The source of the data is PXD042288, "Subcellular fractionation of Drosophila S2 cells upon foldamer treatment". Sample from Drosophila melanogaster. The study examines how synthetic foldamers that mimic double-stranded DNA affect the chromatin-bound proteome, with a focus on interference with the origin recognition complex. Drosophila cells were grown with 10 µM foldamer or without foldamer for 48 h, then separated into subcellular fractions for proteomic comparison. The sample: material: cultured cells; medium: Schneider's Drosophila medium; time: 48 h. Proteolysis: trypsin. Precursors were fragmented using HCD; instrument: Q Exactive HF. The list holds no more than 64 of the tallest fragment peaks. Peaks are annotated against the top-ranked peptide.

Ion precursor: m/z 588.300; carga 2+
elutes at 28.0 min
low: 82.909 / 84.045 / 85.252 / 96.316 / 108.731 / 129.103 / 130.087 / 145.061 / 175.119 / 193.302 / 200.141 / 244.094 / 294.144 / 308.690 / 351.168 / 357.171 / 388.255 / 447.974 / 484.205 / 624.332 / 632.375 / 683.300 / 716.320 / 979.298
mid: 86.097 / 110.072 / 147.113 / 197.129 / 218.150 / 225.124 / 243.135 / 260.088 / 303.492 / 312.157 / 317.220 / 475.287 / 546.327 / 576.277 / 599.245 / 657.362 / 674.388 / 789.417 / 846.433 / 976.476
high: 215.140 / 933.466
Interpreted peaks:
- 84.05: imm. E-H2O
- 86.10: imm. L/I
- 129.10: y1-H2O
- 130.09: y1-NH3
- 145.06: internal SG
- 147.11: y1
- 200.14: y2-H2O
- 215.14: a2
- 218.15: y2
- 225.12: b2-H2O
- 243.14: b2
- 244.09: internal DQ
- 260.09: internal SGD
- 312.16: b3-H2O
- 317.22: y3
- 388.26: y4
- 475.29: y5
- 484.21: b5-H2O
- 546.33: y6
- 657.36: y7-NH3
- 674.39: y7
- 683.30: b7-H2O
- 789.42: y8
- 846.43: y9
- 933.47: y10
Matches: {"ELSGDQASAVAK": 0.99}
Mods: none
Chemical formula: C48H82N14O20
Monoisotopic mass: 1174.5830 Da
Protein match: Caprin homolog (Capr, Q9I7D3)
Position in protein: 142-153
Species: Drosophila melanogaster